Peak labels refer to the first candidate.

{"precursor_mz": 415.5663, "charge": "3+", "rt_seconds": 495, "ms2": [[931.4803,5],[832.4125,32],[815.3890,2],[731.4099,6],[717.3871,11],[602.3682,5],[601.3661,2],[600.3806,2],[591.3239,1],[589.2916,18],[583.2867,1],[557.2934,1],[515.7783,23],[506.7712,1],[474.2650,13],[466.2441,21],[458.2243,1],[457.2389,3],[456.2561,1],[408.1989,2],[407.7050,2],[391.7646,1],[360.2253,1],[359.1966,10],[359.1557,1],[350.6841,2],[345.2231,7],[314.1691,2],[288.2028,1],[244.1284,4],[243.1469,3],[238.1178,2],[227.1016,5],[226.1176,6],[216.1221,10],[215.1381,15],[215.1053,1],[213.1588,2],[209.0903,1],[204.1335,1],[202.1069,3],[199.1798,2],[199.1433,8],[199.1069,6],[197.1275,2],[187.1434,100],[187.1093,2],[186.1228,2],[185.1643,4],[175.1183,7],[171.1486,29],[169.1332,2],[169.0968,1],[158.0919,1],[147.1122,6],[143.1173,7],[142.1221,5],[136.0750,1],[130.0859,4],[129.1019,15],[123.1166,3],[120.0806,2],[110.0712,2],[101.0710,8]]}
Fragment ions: {"y1 +R": 175.1183, "y2 +I": 288.2028, "y3 +G": 345.2231, "y4 +E": 474.2650, "y5 +D": 589.2916, "y6 +K": 717.3871, "y6++": 359.1966, "y7 +D": 832.4125, "y8 +V": 931.4803, "y8++": 466.2441, "y9++ +V": 515.7783, "b2 +TI": 215.1381, "y1-NH3": 158.0919, "y4-H2O": 456.2561, "y4-NH3": 457.2389, "y6-NH3++": 350.6841, "y7-NH3": 815.3890, "y7-H2O++": 407.7050, "y7-NH3++": 408.1989, "y9-H2O++": 506.7712, "b2-H2O": 197.1275, "a2": 187.1434, "internal-VV-CO": 171.1486, "internal-IV-CO": 185.1643, "internal-VV": 199.1433, "internal-IV": 213.1588, "internal-DK": 244.1284, "internal-VVD": 314.1691, "internal-DKD": 359.1557, "internal-VDKD": 458.2243}
Top candidate: TIVVDKDEGIR (99%)
Modifications: none
Formula: C53H93N15O19
Calculated monoisotopic mass: 1243.6772 Da
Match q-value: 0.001
From protein: acetyl-CoA C-acyltransferase (DDB_G0274339, Q86IY4)
Observed mass: 1243.677 Da
Order not shown by the fragments: T1-I2

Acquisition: Species in the dataset: Dictyostelium discoideum and Salmonella enterica subsp. enterica serovar Typhimurium str. 14028S. Digested with trypsin. MS instrument: Q Exactive | fragmentation: HCD.